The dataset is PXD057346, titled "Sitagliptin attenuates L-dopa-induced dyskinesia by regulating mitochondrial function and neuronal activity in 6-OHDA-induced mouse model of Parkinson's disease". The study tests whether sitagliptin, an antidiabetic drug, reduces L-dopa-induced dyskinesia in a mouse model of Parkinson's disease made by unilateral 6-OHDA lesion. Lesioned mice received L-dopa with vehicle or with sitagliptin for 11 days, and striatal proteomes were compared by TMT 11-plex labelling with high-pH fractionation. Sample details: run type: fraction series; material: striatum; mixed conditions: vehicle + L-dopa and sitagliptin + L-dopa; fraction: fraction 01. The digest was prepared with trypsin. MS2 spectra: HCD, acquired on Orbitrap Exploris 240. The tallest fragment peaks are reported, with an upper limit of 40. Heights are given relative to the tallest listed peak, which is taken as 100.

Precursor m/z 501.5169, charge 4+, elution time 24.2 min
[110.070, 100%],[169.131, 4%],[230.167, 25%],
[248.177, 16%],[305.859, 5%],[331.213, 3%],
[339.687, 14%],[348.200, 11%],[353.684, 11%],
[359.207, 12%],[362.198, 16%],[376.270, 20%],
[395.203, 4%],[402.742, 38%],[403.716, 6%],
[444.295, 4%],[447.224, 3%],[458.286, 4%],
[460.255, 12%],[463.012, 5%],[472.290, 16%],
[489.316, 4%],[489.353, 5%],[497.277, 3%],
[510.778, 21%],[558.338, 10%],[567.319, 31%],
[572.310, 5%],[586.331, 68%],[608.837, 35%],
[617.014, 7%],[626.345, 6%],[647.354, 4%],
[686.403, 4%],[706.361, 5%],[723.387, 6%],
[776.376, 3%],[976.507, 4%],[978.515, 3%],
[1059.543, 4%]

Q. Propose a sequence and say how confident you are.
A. (+229.16)-ELNHM(+15.99)LTDTGNRK(+229.16)
P(correct): 0.99

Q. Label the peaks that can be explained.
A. 110.070 is immonium H; 230.167 is tag ion; 331.213 is a(1); 353.684 is b(4)-NH3^2; 359.207 is b(1); 362.198 is b(4)^2; 376.270 is y(1); 402.742 is y(5)^2; 444.295 is a(2); 460.255 is y(6)^2; 472.290 is b(2); 510.778 is y(7)^2; 558.338 is a(3); 567.319 is y(8)^2; 586.331 is b(3); 686.403 is y(4)-NH3; 706.361 is b(4)-NH3; 723.387 is b(4)

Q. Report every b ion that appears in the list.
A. b1, b2, b3 and b4.

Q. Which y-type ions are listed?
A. y1, y5, y6, y7 and y8.